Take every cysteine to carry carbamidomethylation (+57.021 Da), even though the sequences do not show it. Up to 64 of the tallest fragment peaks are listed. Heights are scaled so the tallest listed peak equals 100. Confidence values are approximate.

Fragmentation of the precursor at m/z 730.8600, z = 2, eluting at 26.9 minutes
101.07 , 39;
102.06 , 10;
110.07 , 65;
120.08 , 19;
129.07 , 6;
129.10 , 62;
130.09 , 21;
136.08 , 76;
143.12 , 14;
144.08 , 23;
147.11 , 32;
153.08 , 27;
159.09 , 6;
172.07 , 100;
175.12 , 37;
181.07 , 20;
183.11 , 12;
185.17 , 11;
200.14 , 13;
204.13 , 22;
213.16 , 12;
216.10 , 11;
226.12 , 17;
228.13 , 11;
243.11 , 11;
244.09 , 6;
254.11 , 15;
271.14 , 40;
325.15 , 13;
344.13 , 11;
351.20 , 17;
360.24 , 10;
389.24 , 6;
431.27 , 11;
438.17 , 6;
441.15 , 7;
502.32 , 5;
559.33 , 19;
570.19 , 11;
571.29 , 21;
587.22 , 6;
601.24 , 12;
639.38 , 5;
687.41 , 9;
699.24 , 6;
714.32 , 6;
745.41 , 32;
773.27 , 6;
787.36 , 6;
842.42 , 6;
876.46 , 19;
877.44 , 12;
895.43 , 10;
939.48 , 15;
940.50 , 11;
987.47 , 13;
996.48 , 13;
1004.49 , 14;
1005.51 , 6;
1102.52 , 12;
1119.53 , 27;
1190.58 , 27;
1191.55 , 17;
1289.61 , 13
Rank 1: [Carbamyl]-QVADQMWQAGKR, probability 99%
Elemental formula: C61H97N21O19S
Theoretical neutral mass: 1459.6990 Da
Precursor mass error: +4.4 ppm
Bond coverage: 9 of 11
Protein match: Protein YIPF3 (YIPF3, Q9GZM5)
Protein positions: 92-103
Species: Homo sapiens
Precursor neutral mass: 1459.705 Da
Order not shown by the fragments: D4-Q5, G10-K11
Peak assignments:
101.07 , 39 [Imm-Q];
102.06 , 10 [n/a];
110.07 , 65 [n/a];
120.08 , 19 [n/a];
129.07 , 6 [n/a];
129.10 , 62 [n/a];
130.09 , 21 [n/a];
136.08 , 76 [n/a];
143.12 , 14 [n/a];
144.08 , 23 [a1];
147.11 , 32 [n/a];
153.08 , 27 [n/a];
159.09 , 6 [Imm-W];
172.07 , 100 [b1];
175.12 , 37 [y1];
181.07 , 20 [n/a];
183.11 , 12 [n/a];
185.17 , 11 [n/a];
200.14 , 13 [n/a];
204.13 , 22 [n/a];
213.16 , 12 [n/a];
216.10 , 11 [n/a];
226.12 , 17 [n/a];
228.13 , 11 [n/a];
243.11 , 11 [n/a];
244.09 , 6 [n/a];
254.11 , 15 [b2-NH3];
271.14 , 40 [b2];
325.15 , 13 [b3-NH3];
344.13 , 11 [n/a];
351.20 , 17 [n/a];
360.24 , 10 [y3];
389.24 , 6 [n/a];
431.27 , 11 [y4];
438.17 , 6 [n/a];
441.15 , 7 [n/a];
502.32 , 5 [n/a];
559.33 , 19 [y5];
570.19 , 11 [n/a];
571.29 , 21 [n/a];
587.22 , 6 [n/a];
601.24 , 12 [n/a];
639.38 , 5 [n/a];
687.41 , 9 [n/a];
699.24 , 6 [n/a];
714.32 , 6 [n/a];
745.41 , 32 [y6];
773.27 , 6 [n/a];
787.36 , 6 [n/a];
842.42 , 6 [n/a];
876.46 , 19 [y7];
877.44 , 12 [n/a];
895.43 , 10 [n/a];
939.48 , 15 [n/a];
940.50 , 11 [n/a];
987.47 , 13 [y8-NH3];
996.48 , 13 [n/a];
1004.49 , 14 [n/a];
1005.51 , 6 [n/a];
1102.52 , 12 [y9-NH3];
1119.53 , 27 [y9];
1190.58 , 27 [y10];
1191.55 , 17 [n/a];
1289.61 , 13 [n/a]

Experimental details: The sample originates from Homo sapiens. Sample details: material: lung tissue; clinical group: lung squamous cell carcinoma tumor; method: label-free LC-MS/MS, Q Exactive, basic reversed-phase fractionation; fraction: bRPLC fraction 02. Digest: trypsin. Fragmentation type: HCD.